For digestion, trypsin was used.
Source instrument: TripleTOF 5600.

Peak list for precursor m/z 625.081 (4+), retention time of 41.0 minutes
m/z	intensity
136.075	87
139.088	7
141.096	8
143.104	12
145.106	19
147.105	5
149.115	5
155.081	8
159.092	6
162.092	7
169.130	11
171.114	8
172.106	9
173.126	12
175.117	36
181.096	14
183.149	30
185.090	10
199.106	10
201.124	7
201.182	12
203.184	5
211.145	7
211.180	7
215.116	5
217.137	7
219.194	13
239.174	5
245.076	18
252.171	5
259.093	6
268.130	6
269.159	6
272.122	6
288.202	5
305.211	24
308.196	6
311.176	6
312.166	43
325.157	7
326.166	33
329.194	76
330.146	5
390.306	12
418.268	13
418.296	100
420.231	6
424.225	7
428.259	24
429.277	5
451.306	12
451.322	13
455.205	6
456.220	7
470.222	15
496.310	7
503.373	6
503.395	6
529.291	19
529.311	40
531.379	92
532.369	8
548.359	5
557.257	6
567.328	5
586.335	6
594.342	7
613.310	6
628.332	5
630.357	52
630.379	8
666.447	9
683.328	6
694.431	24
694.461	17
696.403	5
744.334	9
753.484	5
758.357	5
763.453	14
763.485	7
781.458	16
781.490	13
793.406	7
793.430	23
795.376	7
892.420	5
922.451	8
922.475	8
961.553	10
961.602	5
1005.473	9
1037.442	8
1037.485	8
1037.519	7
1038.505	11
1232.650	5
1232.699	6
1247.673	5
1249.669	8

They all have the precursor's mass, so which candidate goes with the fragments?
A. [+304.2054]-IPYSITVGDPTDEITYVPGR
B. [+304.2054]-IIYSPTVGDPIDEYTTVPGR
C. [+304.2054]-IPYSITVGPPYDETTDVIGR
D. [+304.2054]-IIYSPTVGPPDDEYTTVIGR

Result: B, [+304.2054]-IIYSPTVGDPIDEYTTVPGR. Totals of matched b and y ions: 4 for A, 12 for B, 4 for C and 6 for D.

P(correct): 99%
Ion assignments: 175.117 = y1 | 329.194 = y3 | 428.259 = y4 | 529.311 = y5 | 630.357 = y6 | 793.430 = y7 | 922.451 = y8 | 1037.485 = y9 | 418.296 = b1 | 531.379 = b2 | 694.431 = b3 | 781.490 = b4 | 215.116 = y2-NH3 | 312.166 = y3-NH3 | 763.453 = b4-H2O | 961.553 = b6-H2O | 1232.699 = b9-H2O | 390.306 = a1 | 503.395 = a2 | 666.447 = a3 | 753.484 = a4 | 155.081 = PG internal | 171.114 = PT-CO internal | 173.126 = TV-CO internal | 181.096 = PT-H2O internal | 183.149 = PI-CO internal | 185.090 = SP internal | 199.106 = PT internal | 201.124 = TV internal | 211.145 = PI internal | 245.076 = DE internal | 272.122 = VGD internal | 470.222 = PTVGD internal | 136.075 = imm Y | 305.211 = cleaved tag